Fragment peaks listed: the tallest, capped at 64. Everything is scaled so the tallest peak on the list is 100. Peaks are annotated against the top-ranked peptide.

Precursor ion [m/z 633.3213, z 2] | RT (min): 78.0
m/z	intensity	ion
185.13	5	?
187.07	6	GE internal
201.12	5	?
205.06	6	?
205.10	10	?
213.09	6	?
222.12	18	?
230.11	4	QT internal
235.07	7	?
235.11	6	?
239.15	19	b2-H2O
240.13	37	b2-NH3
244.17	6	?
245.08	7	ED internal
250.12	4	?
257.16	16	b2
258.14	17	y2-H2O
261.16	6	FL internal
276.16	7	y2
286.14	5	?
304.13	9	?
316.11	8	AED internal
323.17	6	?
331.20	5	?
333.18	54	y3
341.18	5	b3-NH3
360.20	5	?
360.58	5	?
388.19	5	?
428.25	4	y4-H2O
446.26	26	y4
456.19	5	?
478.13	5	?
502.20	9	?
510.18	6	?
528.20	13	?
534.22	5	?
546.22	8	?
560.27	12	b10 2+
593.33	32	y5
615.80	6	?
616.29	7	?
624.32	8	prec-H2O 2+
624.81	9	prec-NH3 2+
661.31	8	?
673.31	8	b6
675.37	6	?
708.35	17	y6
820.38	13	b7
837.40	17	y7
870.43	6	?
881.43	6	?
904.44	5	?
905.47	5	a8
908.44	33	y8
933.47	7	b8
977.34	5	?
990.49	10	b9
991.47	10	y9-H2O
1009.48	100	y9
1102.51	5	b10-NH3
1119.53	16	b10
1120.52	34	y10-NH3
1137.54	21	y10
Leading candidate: KQTAEDFLGEK (confidence 0.99)
Elemental formula: C55H88N14O20 | Calculated monoisotopic mass: 1264.6299 Da | Precursor mass error: -1.5 ppm | Explained intensity: 73% | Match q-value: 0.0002 | Protein: Chaperone protein DnaK (dnaK, Q8KEP3) | Location: 121-131 | Order taken from the database: none

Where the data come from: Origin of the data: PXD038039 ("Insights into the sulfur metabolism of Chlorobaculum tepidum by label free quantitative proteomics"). Sample source (organism): Chlorobaculum tepidum TLS. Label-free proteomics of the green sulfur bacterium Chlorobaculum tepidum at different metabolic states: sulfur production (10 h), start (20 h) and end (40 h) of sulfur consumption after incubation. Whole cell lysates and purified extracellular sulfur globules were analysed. Sample details: material: whole cell lysate; time: 40 hours post incubation. Enzyme used for proteolysis: trypsin. The data were collected using HCD fragmentation.